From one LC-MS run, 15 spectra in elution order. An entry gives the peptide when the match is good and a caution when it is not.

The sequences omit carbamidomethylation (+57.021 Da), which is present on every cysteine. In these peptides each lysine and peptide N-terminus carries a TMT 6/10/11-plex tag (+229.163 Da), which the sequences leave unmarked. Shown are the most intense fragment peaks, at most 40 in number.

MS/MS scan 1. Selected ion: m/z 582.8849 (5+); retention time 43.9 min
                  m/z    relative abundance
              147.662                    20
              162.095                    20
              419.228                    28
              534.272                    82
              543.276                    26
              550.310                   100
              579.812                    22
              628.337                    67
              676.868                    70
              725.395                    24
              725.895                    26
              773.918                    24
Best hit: S(ph)HSGTSPDNTAPPPPPPRPQPSHSR
Conf.: 30%
Could also be: SHSGTS(ph)PDNTAPPPPPPRPQPSHSR, probability 15%; SHS(ph)GTSPDNTAPPPPPPRPQPSHSR, probability 10%
Localization is not certain.
Precursor neutral mass: 2909.388 Da
Fragment annotation (best match):
* 419.228 = y11³⁺
* 579.812 = y10²⁺
* 628.337 = y11²⁺
* 676.868 = y12²⁺
* 725.395 = y13²⁺
* 725.895 = y13²⁺ 13C
* 773.918 = y14²⁺

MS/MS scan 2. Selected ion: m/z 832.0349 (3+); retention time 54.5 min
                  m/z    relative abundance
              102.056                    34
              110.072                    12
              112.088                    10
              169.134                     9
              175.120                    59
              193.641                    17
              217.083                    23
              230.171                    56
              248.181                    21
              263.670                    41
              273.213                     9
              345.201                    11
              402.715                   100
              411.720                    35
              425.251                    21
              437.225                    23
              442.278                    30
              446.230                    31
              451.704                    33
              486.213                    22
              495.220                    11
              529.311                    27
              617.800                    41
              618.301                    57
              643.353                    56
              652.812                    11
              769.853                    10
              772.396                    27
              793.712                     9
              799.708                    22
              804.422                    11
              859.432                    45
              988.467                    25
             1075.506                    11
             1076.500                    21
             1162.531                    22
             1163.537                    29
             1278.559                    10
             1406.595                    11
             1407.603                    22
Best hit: RAS(ph)YDSVEDSSESENSPVAR
Conf.: 99%
Could also be: none
Precursor mass error: -1.2 ppm
Precursor neutral mass: 2493.083 Da
Fragment annotation:
* 102.056 = imm E
* 112.088 = imm R-NH3
* 175.120 = y1
* 193.641 = b1²⁺
* 217.083 = internal SE
* 230.171 = intact tag
* 263.670 = b3-H3PO4²⁺
* 345.201 = b4-H3PO4²⁺
* 402.715 = b5-H3PO4²⁺
* 425.251 = y4-NH3
* 442.278 = y4
* 446.230 = b6-H3PO4²⁺
* 451.704 = b5²⁺
* 486.213 = b6-H2O²⁺
* 495.220 = b6²⁺
* 529.311 = y5
* 617.800 = b9-H3PO4²⁺
* 618.301 = b9-H3PO4²⁺ 13C
* 643.353 = y6
* 772.396 = y7
* 804.422 = b5-H3PO4
* 859.432 = y8
* 988.467 = y9
* 1075.506 = y10
* 1162.531 = y11
* 1163.537 = y11 13C
* 1406.595 = y13

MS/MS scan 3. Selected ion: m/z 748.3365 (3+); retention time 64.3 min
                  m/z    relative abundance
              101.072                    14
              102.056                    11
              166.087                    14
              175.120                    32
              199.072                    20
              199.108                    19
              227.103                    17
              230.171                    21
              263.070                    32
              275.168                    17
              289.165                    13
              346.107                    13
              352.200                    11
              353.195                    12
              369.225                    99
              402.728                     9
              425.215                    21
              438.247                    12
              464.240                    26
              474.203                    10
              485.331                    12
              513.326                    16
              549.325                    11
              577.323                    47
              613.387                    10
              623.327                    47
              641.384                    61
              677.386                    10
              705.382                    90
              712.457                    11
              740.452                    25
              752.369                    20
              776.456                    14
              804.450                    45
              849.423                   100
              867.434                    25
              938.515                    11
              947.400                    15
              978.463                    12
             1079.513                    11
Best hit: M(ox)SLQVM(ox)DTEPEGQS(ph)PPR
Conf.: 99%
Could also be: none
Precursor mass error: +1.2 ppm
Precursor neutral mass: 2241.988 Da
Fragment annotation:
* 101.072 = imm Q
* 102.056 = imm E
* 175.120 = y1
* 199.108 = internal EP-CO
* 227.103 = internal EP
* 230.171 = intact tag
* 263.070 = internal M(ox)D
* 352.200 = y3-NH3
* 369.225 = y3
* 425.215 = y8-H3PO4²⁺
* 438.247 = y4-H3PO4
* 464.240 = b2
* 474.203 = y8²⁺
* 513.326 = b3-CH4SO
* 549.325 = a3
* 577.323 = b3
* 623.327 = y6-H3PO4
* 641.384 = b4-CH4SO
* 677.386 = a4
* 705.382 = b4
* 740.452 = b5-CH4SO
* 752.369 = y7-H3PO4
* 776.456 = a5
* 804.450 = b5
* 849.423 = y8-H3PO4
* 947.400 = y8
* 978.463 = y9-H3PO4
* 1079.513 = y10-H3PO4

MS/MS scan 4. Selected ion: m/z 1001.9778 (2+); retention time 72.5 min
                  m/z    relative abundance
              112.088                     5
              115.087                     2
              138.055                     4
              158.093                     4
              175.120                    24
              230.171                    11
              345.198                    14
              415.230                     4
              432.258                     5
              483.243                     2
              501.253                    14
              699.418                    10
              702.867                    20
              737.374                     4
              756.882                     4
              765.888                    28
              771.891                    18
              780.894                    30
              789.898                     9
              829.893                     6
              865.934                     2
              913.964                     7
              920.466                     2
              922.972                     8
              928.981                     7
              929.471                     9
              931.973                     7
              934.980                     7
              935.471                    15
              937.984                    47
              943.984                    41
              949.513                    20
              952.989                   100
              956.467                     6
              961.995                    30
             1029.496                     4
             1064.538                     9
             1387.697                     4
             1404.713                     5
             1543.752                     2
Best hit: DSS(ph)PSRDYSPAVSGLR
Conf.: 90%
Could also be: none
Precursor mass error: +2.5 ppm
Precursor neutral mass: 2001.941 Da
Fragment annotation:
* 112.088 = imm R-NH3
* 158.093 = y1-NH3
* 175.120 = y1
* 230.171 = intact tag
* 345.198 = b1
* 415.230 = y4-NH3
* 432.258 = y4
* 501.253 = b3-H3PO4
* 699.418 = y7
* 702.867 = y13²⁺
* 780.894 = y15-H3PO4²⁺
* 865.934 = b15-H3PO4²⁺
* 949.513 = y9
* 952.989 = p-H3PO4²⁺
* 956.467 = b7-H3PO4
* 1064.538 = y10
* 1387.697 = y13-NH3

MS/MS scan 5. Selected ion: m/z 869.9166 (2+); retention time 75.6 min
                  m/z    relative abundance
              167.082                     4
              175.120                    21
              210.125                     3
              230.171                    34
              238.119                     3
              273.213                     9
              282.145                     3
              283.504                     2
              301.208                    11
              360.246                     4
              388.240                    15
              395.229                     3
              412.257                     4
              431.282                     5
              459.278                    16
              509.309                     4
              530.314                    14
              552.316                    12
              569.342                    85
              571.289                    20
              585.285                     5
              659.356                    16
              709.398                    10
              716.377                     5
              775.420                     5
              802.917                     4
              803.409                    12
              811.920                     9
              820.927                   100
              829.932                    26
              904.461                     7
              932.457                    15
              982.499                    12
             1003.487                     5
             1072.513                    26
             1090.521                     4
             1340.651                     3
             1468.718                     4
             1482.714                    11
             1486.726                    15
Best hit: ASAAEGSEAS(ph)PPSLR
Conf.: 99%
Could also be: none
Precursor mass error: +2.8 ppm
Precursor neutral mass: 1737.819 Da
Fragment annotation:
* 175.120 = y1
* 230.171 = intact tag
* 273.213 = a1
* 282.145 = internal PPS
* 301.208 = b1
* 360.246 = a2
* 388.240 = b2
* 395.229 = internal PPSL
* 431.282 = a3
* 459.278 = b3
* 530.314 = b4
* 552.316 = y5-NH3
* 569.342 = y5
* 659.356 = b5
* 709.398 = y7-H3PO4
* 716.377 = b6
* 775.420 = a7
* 803.409 = b7
* 820.927 = p-H3PO4²⁺
* 904.461 = a8
* 932.457 = b8
* 982.499 = y10-H3PO4
* 1003.487 = b9
* 1072.513 = b10-H3PO4
* 1340.651 = y14-H3PO4

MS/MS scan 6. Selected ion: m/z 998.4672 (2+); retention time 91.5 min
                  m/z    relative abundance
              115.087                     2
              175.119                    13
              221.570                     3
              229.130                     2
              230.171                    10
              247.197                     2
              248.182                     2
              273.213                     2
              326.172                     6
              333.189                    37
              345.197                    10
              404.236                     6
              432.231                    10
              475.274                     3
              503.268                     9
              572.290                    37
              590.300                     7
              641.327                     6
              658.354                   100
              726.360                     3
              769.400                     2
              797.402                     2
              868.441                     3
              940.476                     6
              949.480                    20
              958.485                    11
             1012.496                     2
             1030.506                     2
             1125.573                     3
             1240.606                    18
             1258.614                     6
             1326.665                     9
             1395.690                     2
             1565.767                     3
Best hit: DSAS(ph)PGAASGLDPLDSAR
Conf.: 99%
Could also be: none
Precursor mass error: +2.5 ppm
Precursor neutral mass: 1994.920 Da
Fragment annotation:
* 175.119 = y1
* 229.130 = y2-NH3
* 230.171 = intact tag
* 326.172 = internal LDP
* 333.189 = y3
* 345.197 = b1
* 404.236 = a2
* 432.231 = b2
* 475.274 = a3
* 503.268 = b3
* 572.290 = b4-H3PO4
* 641.327 = y6-NH3
* 658.354 = y6
* 726.360 = b6-H3PO4
* 797.402 = b7-H3PO4
* 868.441 = b8-H3PO4
* 949.480 = p-H3PO4²⁺
* 1012.496 = b10-H3PO4
* 1125.573 = b11-H3PO4
* 1240.606 = b12-H3PO4
* 1326.665 = y14
* 1395.690 = y15-H3PO4
* 1565.767 = b15-H3PO4

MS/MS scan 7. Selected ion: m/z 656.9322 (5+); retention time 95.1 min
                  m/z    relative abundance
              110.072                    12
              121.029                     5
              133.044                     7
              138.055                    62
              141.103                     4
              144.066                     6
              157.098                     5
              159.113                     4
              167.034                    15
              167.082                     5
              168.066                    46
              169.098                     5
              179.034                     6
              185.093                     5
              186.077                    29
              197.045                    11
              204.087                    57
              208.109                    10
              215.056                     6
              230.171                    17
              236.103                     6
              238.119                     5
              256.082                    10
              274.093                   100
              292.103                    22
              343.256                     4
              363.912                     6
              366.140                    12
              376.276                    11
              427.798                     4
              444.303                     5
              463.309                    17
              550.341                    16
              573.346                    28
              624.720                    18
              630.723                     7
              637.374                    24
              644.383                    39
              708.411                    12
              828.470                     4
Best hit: LTEAPSCSVSISHVGPIADSS(ph)PAASSSK
Conf.: 30%
Could also be: LTEAPSCS(ph)VSISHVGPIADSSPAASSSK, probability 20%; LTEAPSCSVS(ph)ISHVGPIADSSPAASSSK, probability 10%; LTEAPSCSVSIS(ph)HVGPIADSSPAASSSK, probability 10%
Localization is not certain.
Precursor neutral mass: 3279.625 Da
Fragment annotation (best match):
* 110.072 = imm H
* 133.044 = imm C(cam)
* 230.171 = intact tag
* 343.256 = b1
* 376.276 = y1
* 444.303 = b2
* 463.309 = y2
* 550.341 = y3
* 573.346 = b3
* 637.374 = y4
* 644.383 = b4
* 708.411 = y5
* 828.470 = b6

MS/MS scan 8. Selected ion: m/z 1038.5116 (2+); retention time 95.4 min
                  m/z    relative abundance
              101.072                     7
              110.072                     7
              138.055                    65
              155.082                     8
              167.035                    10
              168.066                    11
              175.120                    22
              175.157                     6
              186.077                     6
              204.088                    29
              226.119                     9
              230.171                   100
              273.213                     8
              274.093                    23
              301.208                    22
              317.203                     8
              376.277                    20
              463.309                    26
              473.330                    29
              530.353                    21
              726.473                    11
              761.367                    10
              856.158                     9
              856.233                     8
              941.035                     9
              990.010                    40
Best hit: SAAES(ph)ISES(ph)VPVGPK
Conf.: 40%
Could also be: SAAES(ph)IS(ph)ESVPVGPK, probability 30%; SAAESIS(ph)ES(ph)VPVGPK, probability 10%
Localization is not certain.
Precursor neutral mass: 2075.009 Da
Fragment annotation (best match):
* 230.171 = intact tag
* 317.203 = b1
* 376.277 = y1
* 473.330 = y2
* 530.353 = y3
* 726.473 = y5

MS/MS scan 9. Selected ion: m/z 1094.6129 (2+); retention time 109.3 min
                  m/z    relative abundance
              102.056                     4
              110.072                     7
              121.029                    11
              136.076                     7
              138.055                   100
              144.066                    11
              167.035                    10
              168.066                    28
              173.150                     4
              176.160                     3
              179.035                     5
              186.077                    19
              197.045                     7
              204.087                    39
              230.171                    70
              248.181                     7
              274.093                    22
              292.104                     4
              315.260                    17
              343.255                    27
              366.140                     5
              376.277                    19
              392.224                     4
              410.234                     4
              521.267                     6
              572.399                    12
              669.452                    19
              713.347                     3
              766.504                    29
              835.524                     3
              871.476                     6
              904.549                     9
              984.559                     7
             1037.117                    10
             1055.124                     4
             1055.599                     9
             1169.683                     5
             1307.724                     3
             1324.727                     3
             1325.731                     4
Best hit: LPAGSSELALSS(ph)PPPVK
Conf.: 85%
Could also be: LPAGSSELALS(ph)SPPPVK, probability 15%
Localization is not certain.
Precursor mass error: +7.1 ppm
Precursor neutral mass: 2187.211 Da
Fragment annotation (best match):
* 102.056 = imm E
* 230.171 = intact tag
* 315.260 = a1
* 343.255 = b1
* 376.277 = y1
* 572.399 = y3
* 669.452 = y4
* 766.504 = y5
* 835.524 = y6-H3PO4
* 871.476 = b7
* 984.559 = b8
* 1055.599 = b9
* 1324.727 = b12-H3PO4
* 1325.731 = b12-H3PO4 13C

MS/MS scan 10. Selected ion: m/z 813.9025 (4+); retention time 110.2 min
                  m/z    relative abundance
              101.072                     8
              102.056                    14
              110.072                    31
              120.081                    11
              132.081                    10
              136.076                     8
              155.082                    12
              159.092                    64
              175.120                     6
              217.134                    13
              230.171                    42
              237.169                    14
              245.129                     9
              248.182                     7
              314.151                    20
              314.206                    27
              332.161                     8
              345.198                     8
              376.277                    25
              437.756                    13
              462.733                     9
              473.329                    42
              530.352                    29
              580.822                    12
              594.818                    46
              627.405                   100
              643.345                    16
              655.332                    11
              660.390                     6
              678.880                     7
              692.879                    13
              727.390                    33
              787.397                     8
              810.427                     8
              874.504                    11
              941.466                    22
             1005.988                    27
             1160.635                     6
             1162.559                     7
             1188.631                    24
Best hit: DGKDQGEPVS(ph)PSEDEPFSWPGPK
Conf.: 95%
Could also be: none
Precursor mass error: +5.4 ppm
Precursor neutral mass: 3251.581 Da
Fragment annotation:
* 101.072 = imm Q
* 102.056 = imm E
* 120.081 = imm F
* 155.082 = internal PG
* 159.092 = imm W
* 217.134 = internal PF-CO
* 230.171 = intact tag
* 237.169 = y2²⁺
* 245.129 = internal PF
* 314.151 = internal PFS-H2O
* 314.206 = y4²⁺
* 332.161 = internal PFS
* 345.198 = b1
* 376.277 = y1
* 437.756 = b4²⁺
* 473.329 = y2
* 530.352 = y3
* 594.818 = b7²⁺
* 627.405 = y4
* 643.345 = b8²⁺
* 692.879 = b9²⁺
* 727.390 = b10-H3PO4²⁺
* 874.504 = b4
* 941.466 = b14-H3PO4²⁺
* 1005.988 = b15-H3PO4²⁺
* 1160.635 = a7
* 1188.631 = b7

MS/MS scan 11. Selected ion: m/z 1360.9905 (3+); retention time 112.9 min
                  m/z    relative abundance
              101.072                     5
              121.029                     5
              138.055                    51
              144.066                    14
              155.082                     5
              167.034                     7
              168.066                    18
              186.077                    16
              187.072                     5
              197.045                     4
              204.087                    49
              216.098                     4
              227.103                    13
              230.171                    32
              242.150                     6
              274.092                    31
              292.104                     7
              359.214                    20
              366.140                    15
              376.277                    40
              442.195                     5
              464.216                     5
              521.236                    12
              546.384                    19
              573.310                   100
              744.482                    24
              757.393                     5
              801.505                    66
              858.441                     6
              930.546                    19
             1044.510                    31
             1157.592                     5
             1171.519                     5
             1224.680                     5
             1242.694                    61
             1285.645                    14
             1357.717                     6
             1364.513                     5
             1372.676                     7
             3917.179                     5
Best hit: EVDPSTGELQSLQM(ox)PESEGPS(ph)SLDPSQEGPTGLK
Conf.: 30%
Could also be: EVDPSTGELQSLQM(ox)PES(ph)EGPSSLDPSQEGPTGLK, probability 30%; EVDPSTGELQSLQM(ox)PESEGPSS(ph)LDPSQEGPTGLK, probability 25%
Localization is not certain.
Precursor neutral mass: 4079.950 Da
Fragment annotation (best match):
* 101.072 = imm Q
* 155.082 = internal GP
* 187.072 = internal GE
* 216.098 = internal QS
* 227.103 = internal PE
* 230.171 = intact tag
* 242.150 = internal LQ
* 359.214 = b1
* 376.277 = y1
* 442.195 = internal PSQE
* 546.384 = y3
* 573.310 = b3
* 744.482 = y5
* 757.393 = b5
* 801.505 = y6
* 858.441 = b6
* 930.546 = y7
* 1044.510 = b8
* 1157.592 = b9
* 1224.680 = y10-H2O
* 1242.694 = y10
* 1285.645 = b10
* 1357.717 = y11
* 1372.676 = b11

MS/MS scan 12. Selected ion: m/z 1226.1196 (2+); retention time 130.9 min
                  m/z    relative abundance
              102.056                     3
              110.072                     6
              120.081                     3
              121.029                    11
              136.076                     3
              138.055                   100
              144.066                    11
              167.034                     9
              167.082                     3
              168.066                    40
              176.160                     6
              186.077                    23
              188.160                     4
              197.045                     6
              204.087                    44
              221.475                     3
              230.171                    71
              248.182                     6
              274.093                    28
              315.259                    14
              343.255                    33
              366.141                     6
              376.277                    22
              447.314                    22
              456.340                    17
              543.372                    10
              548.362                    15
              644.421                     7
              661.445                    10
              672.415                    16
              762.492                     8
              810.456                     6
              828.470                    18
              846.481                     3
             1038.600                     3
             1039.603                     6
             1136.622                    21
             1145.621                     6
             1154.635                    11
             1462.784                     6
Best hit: LISESS(ph)PM(ox)NEFETLTAK
Conf.: 80%
Could also be: LISES(ph)SPM(ox)NEFETLTAK, probability 20%
Localization is not certain.
Precursor neutral mass: 2450.225 Da
Fragment annotation (best match):
* 102.056 = imm E
* 120.081 = imm F
* 230.171 = intact tag
* 315.259 = a1
* 343.255 = b1
* 376.277 = y1
* 447.314 = y2
* 456.340 = b2
* 543.372 = b3
* 548.362 = y3
* 644.421 = y4-NH3
* 661.445 = y4
* 672.415 = b4
* 762.492 = y5
* 828.470 = b6-H3PO4
* 1038.600 = y7

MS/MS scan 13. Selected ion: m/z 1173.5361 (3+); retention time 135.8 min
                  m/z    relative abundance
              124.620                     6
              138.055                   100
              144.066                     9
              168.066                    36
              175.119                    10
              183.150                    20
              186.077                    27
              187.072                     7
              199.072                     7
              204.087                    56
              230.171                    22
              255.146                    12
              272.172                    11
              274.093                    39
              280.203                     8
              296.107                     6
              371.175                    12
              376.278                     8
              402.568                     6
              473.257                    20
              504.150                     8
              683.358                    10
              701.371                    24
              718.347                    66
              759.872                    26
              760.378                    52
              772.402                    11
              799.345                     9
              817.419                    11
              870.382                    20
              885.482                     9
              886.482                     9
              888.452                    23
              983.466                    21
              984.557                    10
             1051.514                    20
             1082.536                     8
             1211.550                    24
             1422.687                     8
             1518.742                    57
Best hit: SSS(ph)LDALVADSEGEGGSEPPICYAVGSQSSPR
Conf.: 40%
Could also be: SS(ph)SLDALVADSEGEGGSEPPICYAVGSQSSPR, probability 35%; S(ph)SSLDALVADSEGEGGSEPPICYAVGSQSSPR, probability 15%
Localization is not certain.
Precursor neutral mass: 3517.586 Da
Fragment annotation (best match):
* 175.119 = y1
* 187.072 = internal DA
* 230.171 = intact tag
* 255.146 = y2-NH3
* 272.172 = y2
* 371.175 = internal PIC
* 473.257 = b3-H3PO4
* 701.371 = b5-H3PO4
* 718.347 = y7
* 759.872 = y14²⁺
* 772.402 = b6-H3PO4
* 799.345 = b5
* 817.419 = y8
* 870.382 = b6
* 885.482 = b7-H3PO4
* 886.482 = b7-H3PO4 13C
* 888.452 = y9
* 983.466 = b7
* 984.557 = b8-H3PO4
* 1051.514 = y10
* 1082.536 = b8
* 1211.550 = y11
* 1518.742 = y14

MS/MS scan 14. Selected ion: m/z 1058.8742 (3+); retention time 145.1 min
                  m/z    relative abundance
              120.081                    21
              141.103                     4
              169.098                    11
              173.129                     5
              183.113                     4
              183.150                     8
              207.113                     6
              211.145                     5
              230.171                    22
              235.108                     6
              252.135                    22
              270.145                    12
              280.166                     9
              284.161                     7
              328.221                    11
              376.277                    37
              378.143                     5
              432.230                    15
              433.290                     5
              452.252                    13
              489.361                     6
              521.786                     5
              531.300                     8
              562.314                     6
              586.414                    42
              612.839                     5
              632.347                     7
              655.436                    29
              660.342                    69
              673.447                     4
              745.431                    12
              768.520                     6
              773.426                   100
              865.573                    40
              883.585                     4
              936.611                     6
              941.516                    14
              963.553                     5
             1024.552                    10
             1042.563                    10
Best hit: SDVEIPATVTAFSFEDDSAPLS(ph)PLK
Conf.: 99%
Could also be: none
Precursor mass error: +5.7 ppm
Precursor neutral mass: 3173.601 Da
Fragment annotation:
* 120.081 = imm F
* 141.103 = internal PA-CO
* 169.098 = internal PA
* 183.150 = internal IP-CO
* 207.113 = internal FS-CO
* 211.145 = internal IP
* 230.171 = intact tag
* 235.108 = internal FS
* 252.135 = internal PAT-H2O
* 270.145 = internal PAT
* 328.221 = y4-H3PO4²⁺
* 376.277 = y1
* 378.143 = internal PLS(ph)
* 432.230 = b2
* 433.290 = y6-H3PO4²⁺
* 489.361 = y2
* 531.300 = b3
* 586.414 = y3
* 632.347 = a4
* 655.436 = y4-H3PO4
* 660.342 = b4
* 745.431 = a5
* 768.520 = y5-H3PO4
* 773.426 = b5
* 865.573 = y6-H3PO4
* 936.611 = y7-H3PO4
* 941.516 = b7
* 963.553 = y6
* 1024.552 = b8-H2O
* 1042.563 = b8

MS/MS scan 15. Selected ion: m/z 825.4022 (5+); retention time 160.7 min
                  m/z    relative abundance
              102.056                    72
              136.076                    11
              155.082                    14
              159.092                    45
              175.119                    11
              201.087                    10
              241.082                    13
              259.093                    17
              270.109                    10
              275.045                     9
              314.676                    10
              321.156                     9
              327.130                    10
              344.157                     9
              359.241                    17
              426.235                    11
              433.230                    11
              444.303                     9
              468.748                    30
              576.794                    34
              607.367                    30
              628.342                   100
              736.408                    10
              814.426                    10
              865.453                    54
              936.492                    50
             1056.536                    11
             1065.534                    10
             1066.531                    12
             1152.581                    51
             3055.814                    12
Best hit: TLYEEAEEASDISQQVANLAIS(ph)PTTPGPSWPGDALR
Conf.: 45%
Could also be: TLYEEAEEASDISQQVANLAISPTT(ph)PGPSWPGDALR, probability 20%; TLYEEAEEAS(ph)DISQQVANLAISPTTPGPSWPGDALR, probability 10%; TLYEEAEEASDIS(ph)QQVANLAISPTTPGPSWPGDALR, probability 10%
Localization is not certain.
Precursor neutral mass: 4121.975 Da
Fragment annotation (best match):
* 102.056 = imm E
* 136.076 = imm Y
* 155.082 = internal PG
* 159.092 = imm W
* 175.119 = y1
* 201.087 = internal EA
* 241.082 = internal EE-H2O
* 259.093 = internal EE
* 270.109 = internal PGD
* 314.676 = y6²⁺
* 344.157 = internal SQQ
* 359.241 = y3
* 444.303 = b2
* 576.794 = y11²⁺
* 607.367 = b3
* 628.342 = y6
* 736.408 = b4
* 814.426 = y7
* 865.453 = b5
* 936.492 = b6
* 1065.534 = b7
* 1066.531 = b7 13C
* 1152.581 = y11

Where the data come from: The sample comes from Mus musculus. Conditions of this sample: method: TMT labelled, phosphopeptide enrichment, LC-MS/MS. Enzyme: trypsin. Dissociation method: HCD.